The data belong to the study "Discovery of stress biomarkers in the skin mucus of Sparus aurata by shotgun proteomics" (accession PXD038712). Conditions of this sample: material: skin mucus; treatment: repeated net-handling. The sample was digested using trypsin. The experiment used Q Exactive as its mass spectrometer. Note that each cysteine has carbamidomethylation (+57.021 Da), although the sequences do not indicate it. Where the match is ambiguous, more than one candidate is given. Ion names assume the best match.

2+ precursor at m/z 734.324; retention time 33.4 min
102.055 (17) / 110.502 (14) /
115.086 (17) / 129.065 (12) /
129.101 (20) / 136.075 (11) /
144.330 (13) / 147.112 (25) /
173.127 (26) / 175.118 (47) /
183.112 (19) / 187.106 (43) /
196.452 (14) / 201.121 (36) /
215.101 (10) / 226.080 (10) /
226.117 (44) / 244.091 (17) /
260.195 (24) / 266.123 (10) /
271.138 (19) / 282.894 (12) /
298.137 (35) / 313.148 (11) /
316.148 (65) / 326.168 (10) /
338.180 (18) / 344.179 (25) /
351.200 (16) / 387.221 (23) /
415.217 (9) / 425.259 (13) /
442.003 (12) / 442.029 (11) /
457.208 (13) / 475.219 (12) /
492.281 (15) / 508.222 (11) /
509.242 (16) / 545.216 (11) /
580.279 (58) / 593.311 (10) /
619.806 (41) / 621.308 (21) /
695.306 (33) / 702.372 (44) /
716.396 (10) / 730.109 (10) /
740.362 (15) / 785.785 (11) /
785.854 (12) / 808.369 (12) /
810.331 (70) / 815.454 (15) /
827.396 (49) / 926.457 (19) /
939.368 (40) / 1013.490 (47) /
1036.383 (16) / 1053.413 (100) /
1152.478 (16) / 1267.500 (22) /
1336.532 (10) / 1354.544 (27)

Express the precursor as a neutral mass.
Subtract 1.00728 from the m/z and multiply the result by 2: 1466.633 Da.

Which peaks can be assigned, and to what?
* 175.118 = y1 +R
* 338.180 = y2 +Y
* 509.242 = y4 +GN
* 580.279 = y5 +A
* 695.306 = y6 +D
* 810.331 = y7 +D
* 939.368 = y8 +E
* 1053.413 = y9 +N
* 1152.478 = y10 +V
* 1267.500 = y11 +D
* 1354.544 = y12 +S
* 201.121 = b2 +IS
* 316.148 = b3 +D
* 415.217 = b4 +V
* 1036.383 = y9-17
* 1336.532 = y12-18
* 183.112 = b2-18
* 298.137 = b3-18
* 173.127 = a2
* 387.221 = a4
* 129.065 = int. AG
* 187.106 = int. DV-28
* 215.101 = int. DV
* 226.080 = int. NE-18
* 244.091 = int. NE
* 102.055 = imm. E
* 136.075 = imm. Y

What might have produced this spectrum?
{"ISDVNEDDAGNYR": "very high"}

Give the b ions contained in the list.
b2, b3 and b4.